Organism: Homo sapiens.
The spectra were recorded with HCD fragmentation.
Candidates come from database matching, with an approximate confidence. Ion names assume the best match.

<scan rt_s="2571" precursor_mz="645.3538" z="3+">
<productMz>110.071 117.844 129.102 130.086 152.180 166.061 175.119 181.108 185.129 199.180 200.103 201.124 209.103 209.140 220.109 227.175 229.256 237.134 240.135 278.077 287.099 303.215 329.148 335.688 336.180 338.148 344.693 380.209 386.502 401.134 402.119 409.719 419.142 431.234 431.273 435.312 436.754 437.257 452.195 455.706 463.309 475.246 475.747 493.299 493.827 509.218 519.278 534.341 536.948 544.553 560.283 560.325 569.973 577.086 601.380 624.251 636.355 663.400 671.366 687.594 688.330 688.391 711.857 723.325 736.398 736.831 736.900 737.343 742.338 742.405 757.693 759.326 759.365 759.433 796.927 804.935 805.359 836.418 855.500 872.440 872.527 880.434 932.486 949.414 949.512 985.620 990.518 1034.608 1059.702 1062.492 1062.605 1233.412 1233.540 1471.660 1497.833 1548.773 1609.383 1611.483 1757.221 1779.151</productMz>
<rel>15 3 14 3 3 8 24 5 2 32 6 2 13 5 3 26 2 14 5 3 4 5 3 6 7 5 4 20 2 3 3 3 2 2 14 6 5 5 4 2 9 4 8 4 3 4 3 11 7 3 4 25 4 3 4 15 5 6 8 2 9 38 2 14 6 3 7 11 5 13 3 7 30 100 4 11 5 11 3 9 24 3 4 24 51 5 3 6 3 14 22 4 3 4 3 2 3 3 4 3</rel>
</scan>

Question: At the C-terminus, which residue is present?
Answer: R, that is, arginine.

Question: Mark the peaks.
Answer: {"imm. H": 110.071, "y1": 175.119, "a2": 199.180, "b2": 227.175, "internal-NGD": 287.099, "y2": 303.215, "internal-AQE": 329.148, "y5-H2O 2+": 335.688, "y5-NH3 2+": 336.180, "internal-HAE": 338.148, "y5 2+": 344.693, "y6 2+": 380.209, "y3": 431.273, "a4": 435.312, "y7 2+": 436.754, "y7 2+ iso1": 437.257, "b4": 463.309, "b9 2+": 475.246, "y8 2+": 493.299, "b5": 534.341, "y14 3+": 536.948, "y4": 560.325, "b7-H2O": 759.433}

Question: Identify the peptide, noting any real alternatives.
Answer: ILVHAENGDLIAQEQKR
Estimated confidence: almost certain